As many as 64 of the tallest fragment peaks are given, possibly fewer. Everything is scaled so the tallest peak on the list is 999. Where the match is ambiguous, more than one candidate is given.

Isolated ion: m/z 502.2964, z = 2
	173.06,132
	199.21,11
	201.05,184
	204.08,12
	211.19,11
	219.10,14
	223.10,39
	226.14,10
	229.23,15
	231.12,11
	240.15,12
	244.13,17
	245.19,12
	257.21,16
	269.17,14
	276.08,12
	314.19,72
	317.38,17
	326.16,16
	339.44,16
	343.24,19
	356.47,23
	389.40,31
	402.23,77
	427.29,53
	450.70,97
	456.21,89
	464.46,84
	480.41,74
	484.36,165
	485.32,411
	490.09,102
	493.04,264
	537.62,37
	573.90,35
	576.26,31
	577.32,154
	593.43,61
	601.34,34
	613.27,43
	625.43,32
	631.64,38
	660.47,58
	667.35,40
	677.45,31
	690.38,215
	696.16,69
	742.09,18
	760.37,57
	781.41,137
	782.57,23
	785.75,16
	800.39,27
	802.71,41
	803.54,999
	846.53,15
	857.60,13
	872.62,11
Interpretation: TVILEIMGK (confidence 95%)
Mods: none
Theoretical neutral mass: 1002.5784 Da
Matched intensity: 44%
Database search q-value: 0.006
Organism: Staphylococcus aureus
Observed mass: 1002.578 Da
Fragment annotation: a2+ at 173.06; b2+ at 201.05; b3+ at 314.19; y7++ at 402.23; b4+ at 427.29; y5+ at 577.32; y6+ at 690.38; b7+ at 800.39; y7+ at 803.54

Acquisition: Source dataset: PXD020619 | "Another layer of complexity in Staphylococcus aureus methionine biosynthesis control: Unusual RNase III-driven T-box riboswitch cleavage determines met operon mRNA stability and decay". The biological source of the sample is Staphylococcus aureus subsp. aureus str. Newman. Sample conditions: strain: Newman; material: cells; medium: chemically defined medium without methionine; treatment: methionine addition after methionine deprivation; dose: 10 mM methionine. Proteins were subjected to digestion with trypsin. Fragment masses are of low resolution, good to about 0.5 m/z.